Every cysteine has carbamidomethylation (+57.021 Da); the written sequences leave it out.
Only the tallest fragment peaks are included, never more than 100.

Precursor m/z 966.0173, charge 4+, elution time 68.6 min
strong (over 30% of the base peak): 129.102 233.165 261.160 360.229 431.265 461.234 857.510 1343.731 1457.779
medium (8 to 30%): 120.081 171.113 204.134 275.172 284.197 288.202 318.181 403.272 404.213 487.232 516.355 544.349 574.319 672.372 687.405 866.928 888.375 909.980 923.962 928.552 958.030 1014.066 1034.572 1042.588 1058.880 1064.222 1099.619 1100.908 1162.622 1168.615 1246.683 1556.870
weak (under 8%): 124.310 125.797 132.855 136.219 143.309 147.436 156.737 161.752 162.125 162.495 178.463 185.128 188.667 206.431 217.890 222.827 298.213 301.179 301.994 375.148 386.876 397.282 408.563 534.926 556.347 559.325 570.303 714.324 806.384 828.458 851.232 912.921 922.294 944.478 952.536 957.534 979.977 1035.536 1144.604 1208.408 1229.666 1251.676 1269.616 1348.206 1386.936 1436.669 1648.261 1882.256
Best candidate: LFVALQGCMDKGKELSGLGSALKNPFGNAGLLLGEAGK - 99%
PTMs: only the fixed ones
Error: +1.9 ppm
Order not fixed by the main ion series: L1-F2, Q6-G17, G19-K23, G30-L31, G37-K38
Fragment annotation:
204.134 y2
275.172 y3
404.213 y4
461.234 y5
574.319 y6
687.405 y7
857.510 y9
928.552 y10
1042.588 y11
1099.619 y12
1246.683 y13
1343.731 y14
672.372 y14++
1457.779 y15
957.534 y20++
1014.066 y21++
261.160 b2
360.229 b3
431.265 b4
544.349 b5
1058.880 b31+++
129.102 y1-H2O
1229.666 y13-NH3
233.165 a2
403.272 a4
516.355 a5
171.113 int. VA
185.128 int. AL
284.197 int. VAL
318.181 int. FVA
397.282 int. GLLL
487.232 int. PFGNA
120.081 immonium F
958.030 y20++ 13C

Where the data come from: Sampled organism(s): Homo sapiens. Experimental condition: clinical group: histologically normal; time: fetal; material: ovary; extract: basic reversed-phase peptide fractionation; method: basic reversed-phase fractionation, LTQ Orbitrap Elite; fraction: 03. Digestion: trypsin. The fragmentation method was HCD.